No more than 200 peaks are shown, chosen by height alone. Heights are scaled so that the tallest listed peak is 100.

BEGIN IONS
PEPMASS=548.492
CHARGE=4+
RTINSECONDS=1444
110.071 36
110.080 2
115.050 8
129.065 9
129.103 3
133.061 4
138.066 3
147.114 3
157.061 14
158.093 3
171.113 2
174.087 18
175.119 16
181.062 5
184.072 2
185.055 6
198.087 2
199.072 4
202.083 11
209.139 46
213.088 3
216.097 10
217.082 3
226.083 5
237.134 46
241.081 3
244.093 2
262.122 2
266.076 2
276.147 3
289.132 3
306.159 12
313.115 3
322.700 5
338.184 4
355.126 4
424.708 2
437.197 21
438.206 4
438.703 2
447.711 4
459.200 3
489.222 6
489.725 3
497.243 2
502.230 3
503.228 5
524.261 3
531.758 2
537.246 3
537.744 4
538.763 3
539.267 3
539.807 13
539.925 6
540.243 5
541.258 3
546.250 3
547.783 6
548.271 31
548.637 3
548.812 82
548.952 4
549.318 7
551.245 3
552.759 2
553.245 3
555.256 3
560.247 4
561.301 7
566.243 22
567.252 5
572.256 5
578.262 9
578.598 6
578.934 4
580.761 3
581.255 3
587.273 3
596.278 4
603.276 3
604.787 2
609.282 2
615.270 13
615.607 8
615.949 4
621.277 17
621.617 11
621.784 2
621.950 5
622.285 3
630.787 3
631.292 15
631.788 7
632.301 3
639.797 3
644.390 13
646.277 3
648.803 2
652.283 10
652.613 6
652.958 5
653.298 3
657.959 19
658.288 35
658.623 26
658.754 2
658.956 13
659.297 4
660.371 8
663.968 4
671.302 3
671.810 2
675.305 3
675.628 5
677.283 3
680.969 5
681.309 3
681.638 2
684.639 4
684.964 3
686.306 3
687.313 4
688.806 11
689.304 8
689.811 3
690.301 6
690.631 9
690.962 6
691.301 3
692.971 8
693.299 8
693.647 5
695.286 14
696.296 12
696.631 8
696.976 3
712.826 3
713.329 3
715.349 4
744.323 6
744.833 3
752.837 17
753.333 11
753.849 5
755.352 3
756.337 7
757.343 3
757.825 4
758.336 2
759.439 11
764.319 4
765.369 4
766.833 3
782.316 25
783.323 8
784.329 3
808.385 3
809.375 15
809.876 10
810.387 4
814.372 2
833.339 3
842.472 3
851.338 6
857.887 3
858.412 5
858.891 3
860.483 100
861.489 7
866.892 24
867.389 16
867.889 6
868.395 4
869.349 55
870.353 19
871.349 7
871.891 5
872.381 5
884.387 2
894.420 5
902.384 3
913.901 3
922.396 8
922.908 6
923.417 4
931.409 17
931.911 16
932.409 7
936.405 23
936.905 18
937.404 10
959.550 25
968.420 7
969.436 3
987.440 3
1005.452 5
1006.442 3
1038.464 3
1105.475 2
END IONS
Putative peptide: NSQEDLQDRHVSSEEMMR
Posterior probability: 99%
Formula: C85H139N29O35S2 | Theoretical neutral mass: 2189.9430 Da | Bond coverage: 17 of 17 | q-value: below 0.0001
Fragment annotation: 869.349 -> y7 | 110.071 -> immonium H | 782.316 -> y6 | 866.892 -> y14²⁺ | 566.243 -> y4 | 437.197 -> y3 | 870.353 -> y7 M+1 | 174.087 -> a2 | 621.277 -> y15³⁺ | 931.409 -> y15²⁺ | 752.837 -> y12²⁺ | 867.389 -> y14²⁺ M+1 | 175.119 -> y1 | 931.911 -> y15²⁺ M+1 | 809.375 -> y13²⁺ | 631.292 -> y10²⁺ | 695.286 -> y5 | 306.159 -> y2 | 696.296 -> y5 M+1 | 753.333 -> y12²⁺ M+1 | 688.806 -> y11²⁺ | 202.083 -> b2 | 621.617 -> y15³⁺ M+1 | 809.876 -> y13²⁺ M+1 | 216.097 -> internal SQ | 578.262 -> y14³⁺ | 692.971 -> y17³⁺ | 689.304 -> y11²⁺ M+1 | 922.396 -> y15-H2O²⁺ | 783.323 -> y6 M+1 | 968.420 -> y8 | 871.349 -> y7 M+2 | 631.788 -> y10²⁺ M+1 | 932.409 -> y15²⁺ M+2 | 867.889 -> y14²⁺ M+2 | 185.055 -> b2-NH3 | 578.598 -> y14³⁺ M+1 | 539.925 -> y13³⁺ | 744.323 -> y12-NH3²⁺ | 851.338 -> y7-H2O | 621.950 -> y15³⁺ M+2 | 868.395 -> y14²⁺ M+3 | 199.072 -> internal SE-H2O | 578.934 -> y14³⁺ M+2 | 663.968 -> y16³⁺ | 622.285 -> y15³⁺ M+3 | 603.276 -> b10-H2O²⁺ | 784.329 -> y6 M+2 | 553.245 -> y9²⁺ | 502.230 -> y12³⁺ | 689.811 -> y11²⁺ M+2 | 313.115 -> b3-NH3 | 857.887 -> y14-H2O²⁺ | 158.093 -> y1-NH3 | 677.283 -> y5-H2O | 217.082 -> internal SE | 289.132 -> y2-NH3 | 244.093 -> internal QD | 1105.475 -> y9 | 198.087 -> internal SQ-H2O | 184.072 -> b2-H2O
Apparently also in the isolation window: HVTVVGELSR/2 at m/z 548.81, with 237.134 -> b2 | 338.184 -> b3 | 561.301 -> y5 | 660.371 -> y6 | 759.439 -> y7 | 860.483 -> y8 | 959.550 -> y9

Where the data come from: The study covers Homo sapiens and Mus musculus. Conditions of this sample: strain: C57BL/6; material: cerebellum; genotype: wild type; extract: whole tissue lysate (8 M urea); method: Orbitrap Exploris 480. Peptides were produced with trypsin as the protease. Fragmentation type: HCD.